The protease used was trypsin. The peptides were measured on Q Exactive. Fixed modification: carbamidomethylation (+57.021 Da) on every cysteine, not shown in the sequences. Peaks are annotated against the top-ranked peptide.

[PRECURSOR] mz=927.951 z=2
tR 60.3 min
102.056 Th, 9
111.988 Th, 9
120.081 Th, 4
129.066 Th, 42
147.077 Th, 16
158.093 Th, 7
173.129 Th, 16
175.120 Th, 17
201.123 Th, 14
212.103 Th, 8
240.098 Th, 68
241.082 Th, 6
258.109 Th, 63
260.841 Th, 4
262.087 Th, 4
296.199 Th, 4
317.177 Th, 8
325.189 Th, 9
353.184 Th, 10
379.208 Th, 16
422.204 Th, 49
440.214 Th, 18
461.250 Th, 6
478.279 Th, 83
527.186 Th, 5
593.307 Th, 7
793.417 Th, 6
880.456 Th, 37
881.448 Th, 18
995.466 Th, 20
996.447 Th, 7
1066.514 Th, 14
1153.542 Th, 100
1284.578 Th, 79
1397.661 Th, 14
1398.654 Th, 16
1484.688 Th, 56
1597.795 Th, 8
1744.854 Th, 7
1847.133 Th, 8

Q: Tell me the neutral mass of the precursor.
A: 1853.887 Da, obtained as 2 × (m/z − 1.00728).

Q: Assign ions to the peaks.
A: 175.120 (y1 +R) | 379.208 (y3 +GF) | 478.279 (y4 +V) | 593.307 (y5 +D) | 793.417 (y7 +SL) | 880.456 (y8 +S) | 995.466 (y9 +D) | 1066.514 (y10 +A) | 1153.542 (y11 +S) | 1284.578 (y12 +M) | 1397.661 (y13 +L) | 1484.688 (y14 +S) | 1597.795 (y15 +I) | 258.109 (b2 +EQ) | 158.093 (y1-NH3) | 461.250 (y4-NH3) | 240.098 (b2-H2O) | 241.082 (b2-NH3) | 353.184 (b3-H2O) | 440.214 (b4-H2O) | 102.056 (a1) | 173.129 (int(IS-CO)) | 201.123 (int(IS)) | 120.081 (immonium F) | 1398.654 (y13+i)

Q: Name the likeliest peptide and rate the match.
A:
* EQISLMSADSSLDVGFR, probability 99%